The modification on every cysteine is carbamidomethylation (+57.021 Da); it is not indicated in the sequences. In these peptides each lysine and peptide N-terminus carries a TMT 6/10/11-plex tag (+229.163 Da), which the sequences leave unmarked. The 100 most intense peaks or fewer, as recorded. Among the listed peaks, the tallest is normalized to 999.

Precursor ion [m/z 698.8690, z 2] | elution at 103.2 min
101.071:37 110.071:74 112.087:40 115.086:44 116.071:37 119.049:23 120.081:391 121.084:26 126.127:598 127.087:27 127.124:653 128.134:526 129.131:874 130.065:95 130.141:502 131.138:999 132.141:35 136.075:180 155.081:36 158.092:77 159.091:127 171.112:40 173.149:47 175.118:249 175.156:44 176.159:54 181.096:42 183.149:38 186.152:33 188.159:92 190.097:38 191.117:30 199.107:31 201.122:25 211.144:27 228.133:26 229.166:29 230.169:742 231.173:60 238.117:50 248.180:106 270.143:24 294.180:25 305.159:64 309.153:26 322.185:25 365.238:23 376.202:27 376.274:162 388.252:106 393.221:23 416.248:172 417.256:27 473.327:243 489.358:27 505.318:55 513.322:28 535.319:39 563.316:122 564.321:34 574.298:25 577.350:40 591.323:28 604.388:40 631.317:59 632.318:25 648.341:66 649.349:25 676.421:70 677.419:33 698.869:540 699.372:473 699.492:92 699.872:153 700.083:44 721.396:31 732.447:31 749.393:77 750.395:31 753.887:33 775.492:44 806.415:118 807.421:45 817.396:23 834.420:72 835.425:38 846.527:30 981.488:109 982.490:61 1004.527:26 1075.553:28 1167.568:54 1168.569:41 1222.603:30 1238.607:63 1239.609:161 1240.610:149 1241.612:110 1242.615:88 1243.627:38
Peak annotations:
m/z 112.087: immonium R-NH3
m/z 120.081: immonium F
m/z 121.084: immonium F isotope
m/z 126.127: reporter ion
m/z 127.124: reporter ion
m/z 128.134: reporter ion
m/z 129.131: reporter ion
m/z 130.141: reporter ion
m/z 131.138: reporter ion
m/z 132.141: reporter ion isotope
m/z 158.092: y(1)-NH3+
m/z 159.091: immonium W
m/z 175.118: y(1)+
m/z 230.169: cleaved tag
m/z 231.173: cleaved tag isotope
m/z 270.143: internal PTA
m/z 305.159: y(2)-NH3+
m/z 322.185: y(2)+
m/z 388.252: a(1)+
m/z 393.221: y(3)+
m/z 416.248: b(1)+
m/z 535.319: a(2)+
m/z 563.316: b(2)+
m/z 564.321: b(2)+ isotope
m/z 574.298: y(5)-NH3+
m/z 591.323: y(5)+
m/z 631.317: y(6)-NH3+
m/z 632.318: y(6)-NH3+ isotope
m/z 648.341: y(6)+
m/z 649.349: y(6)+ isotope
m/z 698.869: precursor++
m/z 699.372: precursor++ isotope
m/z 699.872: precursor++ 2nd isotope
m/z 721.396: a(3)+
m/z 749.393: b(3)+
m/z 750.395: b(3)+ isotope
m/z 806.415: b(4)+
m/z 807.421: b(4)+ isotope
m/z 817.396: y(7)-NH3+
m/z 834.420: y(7)+
m/z 835.425: y(7)+ isotope
m/z 981.488: y(8)+
m/z 982.490: y(8)+ isotope
m/z 1075.553: b(7)+
Interpretation: WFWGPTAFR, very likely, 90%
PTMs: only the fixed ones; Monoisotopic mass: 1395.7291 Da; Precursor error: -4.0 ppm; Intensity explained: 73%; Bond coverage: 7 of 8; Species: Bos taurus; Precursor neutral mass: 1395.723 Da; Order not shown by the fragments: P5-T6

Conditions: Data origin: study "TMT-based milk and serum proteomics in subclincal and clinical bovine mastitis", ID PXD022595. Sample origin: Bos taurus. Sample conditions: material: serum. Proteolysis was carried out with trypsin. Acquisition instrument: Q Exactive.